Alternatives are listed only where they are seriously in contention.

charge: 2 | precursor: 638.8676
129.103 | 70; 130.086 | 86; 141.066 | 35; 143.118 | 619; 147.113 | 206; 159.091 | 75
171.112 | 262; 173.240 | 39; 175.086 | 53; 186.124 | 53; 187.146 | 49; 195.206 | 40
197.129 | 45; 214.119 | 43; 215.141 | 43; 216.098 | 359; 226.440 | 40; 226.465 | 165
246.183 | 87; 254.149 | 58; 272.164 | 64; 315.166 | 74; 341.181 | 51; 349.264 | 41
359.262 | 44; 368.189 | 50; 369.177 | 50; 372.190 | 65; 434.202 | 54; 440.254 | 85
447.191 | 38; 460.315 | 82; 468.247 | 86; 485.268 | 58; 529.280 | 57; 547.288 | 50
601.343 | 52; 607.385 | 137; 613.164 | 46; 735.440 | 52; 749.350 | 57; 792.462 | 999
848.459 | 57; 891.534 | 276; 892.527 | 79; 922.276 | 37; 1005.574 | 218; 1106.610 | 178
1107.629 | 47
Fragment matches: 147.113 (y1 +K), 246.183 (y2 +V), 359.262 (y3 +L), 460.315 (y4 +T), 607.385 (y5 +F), 735.440 (y6 +Q), 792.462 (y7 +G), 891.534 (y8 +V), 1005.574 (y9 +N), 1106.610 (y10 +T), 171.112 (b2 +GI), 272.164 (b3 +T), 485.268 (b5 +NV), 129.103 (y1-H2O), 130.086 (y1-NH3), 601.343 (y11-H2O++), 254.149 (b3-H2O), 368.189 (b4-H2O), 369.177 (b4-NH3), 468.247 (b5-NH3), 143.118 (a2), 186.124 (int NV-CO), 187.146 (int IT-CO), 197.129 (int IT-H2O), 214.119 (int NV), 215.141 (int IT), 216.098 (int TN), 315.166 (int TNV), 372.190 (int TNVG), 434.202 (int GQFT)
Possible peptides:
#1 GITNVGQFTLVK 0.99
Elemental formula: C58H97N15O17
Monoisotopic mass: 1275.7187 Da
Mass error: +1.5 ppm
Backbone bonds with an ion: 10 of 11
Precursor neutral mass: 1275.721 Da
Order taken from the database: G1-I2

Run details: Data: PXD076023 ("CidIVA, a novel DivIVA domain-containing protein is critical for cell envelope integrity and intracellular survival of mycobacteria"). The study examines the function of DivIVA-domain proteins of Mycobacterium smegmatis, here the interaction partners of Msm5083 in lipid biogenesis. Anti-FLAG immunoprecipitates from a strain expressing 3XFLAG-tagged Msm5083 and from a control strain carrying the empty 3XFLAG vector, both grown 12 h, were compared in four biological replicates each. Proteolysis: trypsin. Precursors were fragmented using HCD; instrument: orbitrap.